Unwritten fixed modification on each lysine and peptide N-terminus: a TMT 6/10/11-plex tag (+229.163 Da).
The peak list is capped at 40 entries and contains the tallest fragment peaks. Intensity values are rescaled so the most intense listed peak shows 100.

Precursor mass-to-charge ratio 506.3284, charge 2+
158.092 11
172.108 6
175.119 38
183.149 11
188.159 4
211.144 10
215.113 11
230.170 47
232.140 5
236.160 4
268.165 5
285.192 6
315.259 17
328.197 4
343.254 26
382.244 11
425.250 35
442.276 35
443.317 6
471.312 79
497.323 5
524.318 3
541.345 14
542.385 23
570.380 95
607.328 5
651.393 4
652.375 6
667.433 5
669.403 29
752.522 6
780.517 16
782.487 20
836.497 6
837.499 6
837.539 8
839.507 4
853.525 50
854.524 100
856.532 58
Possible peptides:
- LQVPLGR [0.99]
Theoretical neutral mass: 1010.6440 Da; Bond coverage: 6 of 6; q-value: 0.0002; Protein match: Medium-chain acyl-CoA ligase ACSF2, mitochondrial (Acsf2, Q9VMR6); Residues: 340-346
Matched peaks:
175.119	y1
232.140	y2
442.276	y4
541.345	y5
669.403	y6
343.254	b1
471.312	b2
570.380	b3
667.433	b4
780.517	b5
837.539	b6
158.092	y1-NH3
215.113	y2-NH3
328.197	y3-NH3
425.250	y4-NH3
524.318	y5-NH3
652.375	y6-NH3
315.259	a1
443.317	a2
542.385	a3
752.522	a5
497.323	precursor-H2O++
183.149	internal-PL-CO
211.144	internal-PL
268.165	internal-PLG
230.170	whole tag

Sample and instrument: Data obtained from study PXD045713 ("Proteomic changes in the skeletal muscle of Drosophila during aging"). Sample origin: Drosophila melanogaster. Digest: trypsin. Setup: Orbitrap Fusion, HCD.